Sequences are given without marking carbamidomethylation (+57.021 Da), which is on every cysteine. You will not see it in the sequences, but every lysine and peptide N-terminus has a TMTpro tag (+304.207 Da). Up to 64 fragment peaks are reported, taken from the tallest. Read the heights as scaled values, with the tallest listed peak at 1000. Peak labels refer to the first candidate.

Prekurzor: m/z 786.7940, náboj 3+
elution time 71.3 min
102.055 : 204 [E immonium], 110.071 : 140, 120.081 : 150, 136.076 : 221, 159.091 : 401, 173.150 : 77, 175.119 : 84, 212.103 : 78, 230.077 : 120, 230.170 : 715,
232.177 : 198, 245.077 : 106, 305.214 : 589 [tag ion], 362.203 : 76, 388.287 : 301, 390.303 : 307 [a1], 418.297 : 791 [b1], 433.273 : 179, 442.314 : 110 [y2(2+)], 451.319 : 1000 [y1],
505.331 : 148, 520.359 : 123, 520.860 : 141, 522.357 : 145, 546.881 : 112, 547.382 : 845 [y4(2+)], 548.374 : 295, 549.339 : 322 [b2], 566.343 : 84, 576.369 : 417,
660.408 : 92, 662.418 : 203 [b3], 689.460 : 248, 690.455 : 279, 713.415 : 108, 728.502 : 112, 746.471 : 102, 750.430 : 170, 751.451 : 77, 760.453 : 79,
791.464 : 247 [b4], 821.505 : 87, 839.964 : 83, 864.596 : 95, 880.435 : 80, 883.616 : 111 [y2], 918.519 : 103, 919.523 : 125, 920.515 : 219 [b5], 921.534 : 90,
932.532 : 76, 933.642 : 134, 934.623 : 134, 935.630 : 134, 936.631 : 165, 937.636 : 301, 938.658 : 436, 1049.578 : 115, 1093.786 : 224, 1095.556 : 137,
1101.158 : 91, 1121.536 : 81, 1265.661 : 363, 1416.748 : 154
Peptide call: IMLEEETDPLKK
Posterior probability: 0.99
Modified residues: only the fixed ones
Chemical formula: C87[13C]21H183N17[15N]6O31S
Calculated monoisotopic mass: 2357.3698 Da
Precursor mass error: -4.1 ppm
Backbone bonds with an ion: 8 of 11
Precursor neutral mass: 2357.360 Da

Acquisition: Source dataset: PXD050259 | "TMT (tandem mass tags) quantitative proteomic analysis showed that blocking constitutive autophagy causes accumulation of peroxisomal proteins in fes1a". Taxonomy: Arabidopsis thaliana. Sample conditions: material: seedlings; medium: MS solid medium. Peptides were generated by digestion with trypsin. The instrument in this experiment was Q Exactive HF; ions were fragmented by HCD.